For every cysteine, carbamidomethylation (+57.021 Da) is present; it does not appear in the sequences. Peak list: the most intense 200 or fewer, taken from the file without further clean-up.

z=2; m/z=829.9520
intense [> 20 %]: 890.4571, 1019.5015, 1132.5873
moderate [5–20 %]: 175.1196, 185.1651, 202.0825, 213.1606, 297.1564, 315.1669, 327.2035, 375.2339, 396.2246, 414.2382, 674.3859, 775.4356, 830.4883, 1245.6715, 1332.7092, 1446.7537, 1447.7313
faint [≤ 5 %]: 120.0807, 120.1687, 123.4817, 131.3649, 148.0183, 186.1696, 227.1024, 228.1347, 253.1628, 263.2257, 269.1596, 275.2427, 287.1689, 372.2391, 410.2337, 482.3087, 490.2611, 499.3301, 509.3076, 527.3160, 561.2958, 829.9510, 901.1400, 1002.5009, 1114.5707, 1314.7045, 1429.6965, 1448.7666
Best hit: VINSILEDTLADSLR [very strong, 99%]
Modifications: none
Theoretical neutral mass: 1657.8887 Da
Mass error: +0.5 ppm
Bonds covered: 12 of 14
Protein match: Activating signal cointegrator 1 complex subunit 2 isoform X1 (LOC113503989, A0A7E5WMJ3)
Measured neutral mass: 1657.889 Da
Order taken from the database: V1-I2, S13-L14
Fragment assignments: 175.1196 -> y_1, 185.1651 -> a_2, 186.1696 -> a_2 isotope, 202.0825 -> internal-NS, 213.1606 -> b_2, 228.1347 -> internal-IN, 297.1564 -> internal-INS-H2O, 315.1669 -> internal-INS, 327.2035 -> b_3, 375.2339 -> y_3, 396.2246 -> b_4-H2O, 414.2382 -> b_4, 490.2611 -> y_4, 509.3076 -> b_5-H2O, 527.3160 -> b_5, 561.2958 -> y_5, 674.3859 -> y_6, 775.4356 -> y_7, 829.9510 -> parent 2+, 890.4571 -> y_8, 1019.5015 -> y_9, 1114.5707 -> y_10-H2O, 1132.5873 -> y_10, 1245.6715 -> y_11, 1314.7045 -> y_12-H2O, 1332.7092 -> y_12, 1429.6965 -> y_13-NH3, 1446.7537 -> y_13

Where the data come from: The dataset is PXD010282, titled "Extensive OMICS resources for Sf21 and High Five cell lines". Species in the dataset: Spodoptera frugiperda and Trichoplusia ni. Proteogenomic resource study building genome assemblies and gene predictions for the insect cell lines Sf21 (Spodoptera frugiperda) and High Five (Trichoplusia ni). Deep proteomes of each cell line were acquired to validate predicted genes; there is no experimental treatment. The sample: strain: High Five; material: cells; extract: tryptic peptides, high pH reversed-phase prefractionated; method: MaxQuant Andromeda peak list, HCD FTMS. Protein digestion was performed with trypsin. Fragment m/z values are singly charged equivalents where a charge could be assigned, and as recorded otherwise.